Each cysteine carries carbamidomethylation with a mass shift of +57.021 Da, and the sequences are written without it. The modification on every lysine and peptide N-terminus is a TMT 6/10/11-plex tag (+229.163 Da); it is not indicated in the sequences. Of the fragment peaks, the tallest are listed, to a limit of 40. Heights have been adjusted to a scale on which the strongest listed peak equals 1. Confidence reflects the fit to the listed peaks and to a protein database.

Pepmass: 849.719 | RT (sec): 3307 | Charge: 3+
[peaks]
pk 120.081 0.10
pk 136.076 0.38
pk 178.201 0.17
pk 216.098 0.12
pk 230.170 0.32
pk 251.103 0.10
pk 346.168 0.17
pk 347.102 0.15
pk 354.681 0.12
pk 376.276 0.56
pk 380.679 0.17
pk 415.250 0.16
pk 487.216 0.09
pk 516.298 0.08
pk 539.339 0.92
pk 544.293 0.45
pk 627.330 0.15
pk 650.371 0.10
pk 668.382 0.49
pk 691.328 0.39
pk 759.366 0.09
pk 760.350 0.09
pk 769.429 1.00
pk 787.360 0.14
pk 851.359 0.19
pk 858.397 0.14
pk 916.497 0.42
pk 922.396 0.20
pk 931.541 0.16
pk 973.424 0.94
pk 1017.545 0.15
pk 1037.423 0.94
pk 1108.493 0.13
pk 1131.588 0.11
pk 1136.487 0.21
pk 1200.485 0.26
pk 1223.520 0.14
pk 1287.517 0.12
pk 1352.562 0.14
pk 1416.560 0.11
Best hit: GQEM[+15.9949]CADYSENTFTEYK - confident
Modifications: oxidation on M4 | Molecular formula: C103[13C]8H165N23[15N]2O39S2 | Calculated monoisotopic mass: 2546.1347 Da | Matched intensity: 89% | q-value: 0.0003 | Taxon: Mus musculus | Precursor neutral mass: 2546.135 Da | Order taken from the database: G1-Q2
Matched peaks:
- immonium F, 120.08
- immonium Y, 136.08
- NT internal, 216.10
- tag ion, 230.17
- YS internal, 251.10
- CAD internal, 347.10
- y1, 376.28
- b2, 415.25
- a3, 516.30
- y2, 539.34
- b3, 544.29
- b4-CH4SO, 627.33
- y3-H2O, 650.37
- y3, 668.38
- b4, 691.33
- y4, 769.43
- b5-CH4SO, 787.36
- b5, 851.36
- b6-CH4SO, 858.40
- y5, 916.50
- b6, 922.40
- b7-CH4SO, 973.42
- y6, 1017.55
- b7, 1037.42
- y7, 1131.59
- b8-CH4SO, 1136.49
- b8, 1200.49
- b9-CH4SO, 1223.52
- b9, 1287.52
- b10-CH4SO, 1352.56
- b10, 1416.56

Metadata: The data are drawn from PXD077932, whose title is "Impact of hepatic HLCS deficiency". This one is from Mus musculus. Study of how liver-specific loss of the biotin ligase Hlcs, which removes all biotin-dependent carboxylation, changes the liver proteome. Livers of 24 h fasted Hlcs floxed mice injected with eGFP (control) or iCre virus were pooled in one TMT 10-plex set and fractionated into 24 fractions. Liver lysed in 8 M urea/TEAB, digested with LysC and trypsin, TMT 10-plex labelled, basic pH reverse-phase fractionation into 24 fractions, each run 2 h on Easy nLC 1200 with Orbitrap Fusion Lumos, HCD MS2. Digestion: trypsin. The instrument in this experiment was Orbitrap Fusion Lumos; ions were fragmented by HCD.